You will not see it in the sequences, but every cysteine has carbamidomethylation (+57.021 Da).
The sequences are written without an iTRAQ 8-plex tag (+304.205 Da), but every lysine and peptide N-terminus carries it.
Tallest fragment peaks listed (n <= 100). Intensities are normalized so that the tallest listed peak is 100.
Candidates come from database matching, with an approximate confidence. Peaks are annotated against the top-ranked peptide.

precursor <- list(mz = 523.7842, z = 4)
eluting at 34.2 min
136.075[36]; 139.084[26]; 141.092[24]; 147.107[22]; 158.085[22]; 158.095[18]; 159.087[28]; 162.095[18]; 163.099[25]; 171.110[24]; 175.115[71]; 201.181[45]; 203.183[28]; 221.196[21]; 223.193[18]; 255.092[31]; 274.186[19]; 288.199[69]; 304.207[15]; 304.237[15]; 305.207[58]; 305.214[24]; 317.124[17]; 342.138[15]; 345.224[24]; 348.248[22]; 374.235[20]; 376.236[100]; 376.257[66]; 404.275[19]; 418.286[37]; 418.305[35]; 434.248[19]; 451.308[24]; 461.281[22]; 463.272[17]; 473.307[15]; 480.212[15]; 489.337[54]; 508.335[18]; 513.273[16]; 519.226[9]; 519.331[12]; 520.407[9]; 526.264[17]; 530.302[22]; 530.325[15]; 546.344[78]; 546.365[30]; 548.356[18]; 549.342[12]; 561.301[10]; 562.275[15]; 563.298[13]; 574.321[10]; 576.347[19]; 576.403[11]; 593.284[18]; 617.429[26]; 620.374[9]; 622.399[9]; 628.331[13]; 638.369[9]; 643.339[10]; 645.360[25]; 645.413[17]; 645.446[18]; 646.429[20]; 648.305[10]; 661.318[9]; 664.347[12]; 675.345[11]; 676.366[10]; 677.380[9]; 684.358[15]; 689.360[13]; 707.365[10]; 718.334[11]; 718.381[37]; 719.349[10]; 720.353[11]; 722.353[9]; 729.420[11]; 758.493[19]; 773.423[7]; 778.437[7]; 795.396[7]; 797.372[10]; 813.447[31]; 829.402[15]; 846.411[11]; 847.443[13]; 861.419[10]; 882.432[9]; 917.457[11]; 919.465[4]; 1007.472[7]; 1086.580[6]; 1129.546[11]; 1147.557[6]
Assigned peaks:
ion	m/z
y2	274.19
y3	345.22
y5	530.30
y7	718.38
y8	846.41
y9	917.46
b1	376.26
b2	489.34
b3	546.37
b4	645.41
b5	758.49
y1-NH3	158.10
y5-NH3	513.27
y8-NH3	829.40
a4	617.43
cleaved tag	305.21
Peptide call: AIGVLTSGGDAQGMNAAVR (firm, 99%)
Modified residues: only the fixed ones
Formula: C80[13C]7H150N27[15N]O29S
Precursor mass error: +1.3 ppm
Intensity explained: 20%
Cleavages seen: 11 of 18
Neutral mass: 2091.108 Da

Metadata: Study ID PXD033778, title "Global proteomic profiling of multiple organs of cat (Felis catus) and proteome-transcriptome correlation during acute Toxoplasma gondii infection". Taxon: Felis catus. Recorded for this sample: time: 7 days post-infection. The peptides come from proteins digested with trypsin. Instrument used: TripleTOF 5600.